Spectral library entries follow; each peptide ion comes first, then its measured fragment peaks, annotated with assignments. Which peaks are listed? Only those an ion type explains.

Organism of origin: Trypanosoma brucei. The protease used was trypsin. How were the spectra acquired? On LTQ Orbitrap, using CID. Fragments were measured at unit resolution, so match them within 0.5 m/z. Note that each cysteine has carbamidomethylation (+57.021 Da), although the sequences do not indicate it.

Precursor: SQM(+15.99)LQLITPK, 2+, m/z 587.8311
216.04  4 [b2]
244.14  11 [y2]
345.21  100 [y3]
458.33  8 [y4]
476.24  4 [b4]
544.43  4 [y9^2]
579.06  15 [precursor-18^2]
682.31  4 [y6-17]
699.34  18 [y6 or b6-18]
717.47  9 [b6]
795.40  6 [y7-17]
802.42  6 [a7]
812.35  29 [y7 or b7-18]
830.42  92 [b7]
831.50  16 [b7 M+1]
914.46  5 [b8-17]
931.46  24 [b8]
959.52  30 [y8]
960.60  8 [y8 M+1]
Probability correct: 99%

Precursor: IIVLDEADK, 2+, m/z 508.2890
199.23  7 [a2]
227.03  17 [b2]
326.05  5 [b3]
395.22  4 [y7^2]
462.13  4 [y4]
498.96  18 [precursor-18^2]
577.23  7 [y5]
690.33  18 [y6]
691.52  3 [y6 M+1]
789.41  100 [y7]
790.39  20 [y7 M+1]
902.56  5 [y8]
Probability correct: 99%